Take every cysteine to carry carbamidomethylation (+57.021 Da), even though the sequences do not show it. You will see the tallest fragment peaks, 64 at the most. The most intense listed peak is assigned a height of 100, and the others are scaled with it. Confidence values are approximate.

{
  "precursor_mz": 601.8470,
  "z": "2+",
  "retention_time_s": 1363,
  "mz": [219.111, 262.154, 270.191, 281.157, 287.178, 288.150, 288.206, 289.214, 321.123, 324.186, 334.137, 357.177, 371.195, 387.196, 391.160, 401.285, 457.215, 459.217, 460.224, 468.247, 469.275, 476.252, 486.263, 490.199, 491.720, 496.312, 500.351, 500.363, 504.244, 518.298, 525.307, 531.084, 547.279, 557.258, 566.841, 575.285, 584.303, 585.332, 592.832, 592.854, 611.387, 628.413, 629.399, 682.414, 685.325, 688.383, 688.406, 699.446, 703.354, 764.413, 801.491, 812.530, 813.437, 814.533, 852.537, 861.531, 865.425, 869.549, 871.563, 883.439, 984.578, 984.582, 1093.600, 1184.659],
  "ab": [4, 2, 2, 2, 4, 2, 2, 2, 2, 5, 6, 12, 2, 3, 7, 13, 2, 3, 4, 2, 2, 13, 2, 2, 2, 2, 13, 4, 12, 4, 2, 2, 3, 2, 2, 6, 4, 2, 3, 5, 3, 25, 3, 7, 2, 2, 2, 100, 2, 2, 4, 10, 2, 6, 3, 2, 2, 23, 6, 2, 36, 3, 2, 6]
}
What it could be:
1) AFN[Deamidated]GLAQVILR - 0.99
Theoretical neutral mass: 1201.6819 Da
Precursor error: -2.0 ppm
Share of listed intensity explained: 63%
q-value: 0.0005
Species: Akkermansia muciniphila
Residues whose order the peaks leave open: A1-F2, L10-R11
What each peak is:
288.206 → y2+
401.285 → y3+
500.351 → y4+
628.413 → y5+
699.446 → y6+
812.530 → y7+
869.549 → y8+
984.582 → y9+
219.111 → b2+
334.137 → b3+
391.160 → b4+
504.244 → b5+
575.285 → b6+
270.191 → y2-H2O+
611.387 → y5-NH3+
682.414 → y6-NH3+
852.537 → y8-NH3+
685.325 → b7-H2O+
476.252 → a5+
357.177 → N[Deamidated]GLA internal

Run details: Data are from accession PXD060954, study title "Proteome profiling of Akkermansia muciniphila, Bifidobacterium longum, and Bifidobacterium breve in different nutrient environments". Source organism: Akkermansia muciniphila ATCC BAA-835. Sample details: strain: ATCC BAA-835; treatment: monoculture; medium: BHI base medium; material: cell pellet; time: 24 h. The proteins had been digested by trypsin. Which instrument? timsTOF Pro.